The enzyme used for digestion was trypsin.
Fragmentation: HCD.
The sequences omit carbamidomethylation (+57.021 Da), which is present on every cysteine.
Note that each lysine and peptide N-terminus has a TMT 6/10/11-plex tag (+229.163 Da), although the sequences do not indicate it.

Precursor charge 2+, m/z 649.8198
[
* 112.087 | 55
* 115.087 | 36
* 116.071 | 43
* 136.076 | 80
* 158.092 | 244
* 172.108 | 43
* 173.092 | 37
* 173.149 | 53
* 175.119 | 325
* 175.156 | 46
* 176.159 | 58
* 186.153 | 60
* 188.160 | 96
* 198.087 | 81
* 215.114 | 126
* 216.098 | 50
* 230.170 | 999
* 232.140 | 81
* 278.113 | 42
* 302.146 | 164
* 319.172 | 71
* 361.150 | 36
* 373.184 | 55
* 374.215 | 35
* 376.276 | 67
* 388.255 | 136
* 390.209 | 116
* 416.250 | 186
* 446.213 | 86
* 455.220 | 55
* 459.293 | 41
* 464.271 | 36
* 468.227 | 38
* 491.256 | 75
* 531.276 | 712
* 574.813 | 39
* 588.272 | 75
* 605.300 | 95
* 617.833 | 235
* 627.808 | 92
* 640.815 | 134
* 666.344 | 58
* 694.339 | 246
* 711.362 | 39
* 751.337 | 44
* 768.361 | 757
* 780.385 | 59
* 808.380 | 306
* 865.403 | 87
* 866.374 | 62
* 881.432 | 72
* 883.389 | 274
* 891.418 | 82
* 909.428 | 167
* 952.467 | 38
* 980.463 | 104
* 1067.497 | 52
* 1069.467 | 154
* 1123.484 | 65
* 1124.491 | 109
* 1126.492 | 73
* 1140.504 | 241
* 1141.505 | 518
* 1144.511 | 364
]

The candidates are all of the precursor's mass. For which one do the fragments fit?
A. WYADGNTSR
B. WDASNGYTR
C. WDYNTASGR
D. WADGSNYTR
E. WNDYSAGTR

(C)
Series b and y, matched ions: 3 for A, 5 for B, 15 for C, 3 for D and 5 for E.

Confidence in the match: 0.99
Ions assigned:
| m/z | ion |
|---|---|
| 112.09 | Imm-R-NH3 |
| 136.08 | Imm-Y |
| 158.09 | y1-NH3 |
| 173.09 | internal-TA |
| 175.12 | y1 |
| 198.09 | internal-NT-H2O |
| 215.11 | y2-NH3 |
| 216.10 | internal-NT |
| 230.17 | tag ion |
| 232.14 | y2 |
| 278.11 | internal-YN |
| 302.15 | y3-NH3 |
| 319.17 | y3 |
| 373.18 | y4-NH3 |
| 388.26 | a1 |
| 390.21 | y4 |
| 416.25 | b1 |
| 491.26 | y5 |
| 531.28 | b2 |
| 588.27 | y6-NH3 |
| 605.30 | y6 |
| 640.82 | prec-H2O 2+ |
| 666.34 | a3 |
| 694.34 | b3 |
| 751.34 | y7-NH3 |
| 768.36 | y7 |
| 780.39 | a4 |
| 808.38 | b4 |
| 881.43 | a5 |
| 883.39 | y8 |
| 891.42 | b5-H2O |
| 909.43 | b5 |
| 952.47 | a6 |
| 980.46 | b6 |
| 1067.50 | b7 |